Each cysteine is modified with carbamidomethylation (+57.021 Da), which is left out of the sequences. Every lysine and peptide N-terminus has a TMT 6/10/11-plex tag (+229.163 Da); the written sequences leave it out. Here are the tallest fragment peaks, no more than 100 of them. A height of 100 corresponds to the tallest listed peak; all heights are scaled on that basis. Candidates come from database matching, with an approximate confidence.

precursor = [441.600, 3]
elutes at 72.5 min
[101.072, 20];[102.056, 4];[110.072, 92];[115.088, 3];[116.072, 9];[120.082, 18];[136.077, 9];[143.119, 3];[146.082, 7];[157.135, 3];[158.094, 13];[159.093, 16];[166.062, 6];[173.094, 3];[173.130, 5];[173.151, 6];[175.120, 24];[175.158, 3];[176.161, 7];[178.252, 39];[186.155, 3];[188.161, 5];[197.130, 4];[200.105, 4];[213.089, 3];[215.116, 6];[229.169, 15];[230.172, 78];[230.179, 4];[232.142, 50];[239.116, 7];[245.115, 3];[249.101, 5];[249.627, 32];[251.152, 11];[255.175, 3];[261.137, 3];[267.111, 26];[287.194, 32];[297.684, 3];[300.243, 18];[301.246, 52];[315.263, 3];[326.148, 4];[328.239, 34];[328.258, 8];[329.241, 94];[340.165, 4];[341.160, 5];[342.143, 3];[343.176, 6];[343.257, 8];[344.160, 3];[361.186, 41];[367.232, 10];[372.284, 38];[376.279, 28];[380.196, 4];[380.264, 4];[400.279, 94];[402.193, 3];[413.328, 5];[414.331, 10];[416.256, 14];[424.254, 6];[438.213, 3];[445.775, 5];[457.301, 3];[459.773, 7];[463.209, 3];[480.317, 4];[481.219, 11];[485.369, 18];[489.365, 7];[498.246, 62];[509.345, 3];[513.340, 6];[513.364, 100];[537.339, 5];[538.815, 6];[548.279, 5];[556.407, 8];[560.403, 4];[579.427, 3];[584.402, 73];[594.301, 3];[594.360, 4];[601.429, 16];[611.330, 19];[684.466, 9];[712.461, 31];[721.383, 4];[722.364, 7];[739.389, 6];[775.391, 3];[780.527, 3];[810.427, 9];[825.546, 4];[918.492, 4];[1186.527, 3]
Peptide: GLLAQIHEGR 99%
Mods: only the fixed ones; Molecular formula: C55[13C]4H100N17[15N]O16; Explained intensity: 62%; Protein match: DNA polymerase I (polA, B8FU82); Taxon: Desulfitobacterium hafniense; Observed mass: 1321.778 Da; Termini: one end was not made by the enzyme; Order not shown by the fragments: none
Annotated peaks: 101.072 (Imm-Q); 102.056 (Imm-E); 110.072 (Imm-H); 158.094 (y1-NH3); 175.120 (y1); 200.105 (internal-AQ); 215.116 (y2-NH3); 230.172 (intact tag); 232.142 (y2); 239.116 (internal-HE-CO); 249.101 (internal-HE-H2O); 249.627 (y4^2); 251.152 (internal-IH); 267.111 (internal-HE); 287.194 (b1); 343.176 (y3-H2O); 344.160 (y3-NH3); 361.186 (y3); 372.284 (a2); 380.196 (internal-IHE); 400.279 (b2); 481.219 (y4-NH3); 485.369 (a3); 498.246 (y4); 513.364 (b3); 556.407 (a4); 584.402 (b4); 594.301 (y5-NH3); 611.330 (y5); 684.466 (a5); 712.461 (b5); 721.383 (y6-H2O); 722.364 (y6-NH3); 739.389 (y6); 810.427 (y7); 825.546 (b6)

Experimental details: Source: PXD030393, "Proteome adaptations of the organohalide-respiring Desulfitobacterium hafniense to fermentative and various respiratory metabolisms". The sample material stems from Desulfitobacterium hafniense DCB-2. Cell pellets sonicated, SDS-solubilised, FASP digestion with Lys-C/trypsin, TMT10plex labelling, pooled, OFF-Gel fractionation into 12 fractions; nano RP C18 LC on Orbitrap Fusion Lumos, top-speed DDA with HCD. The enzyme used for digestion was trypsin. Note that the data were acquired on Orbitrap Fusion Lumos with HCD fragmentation.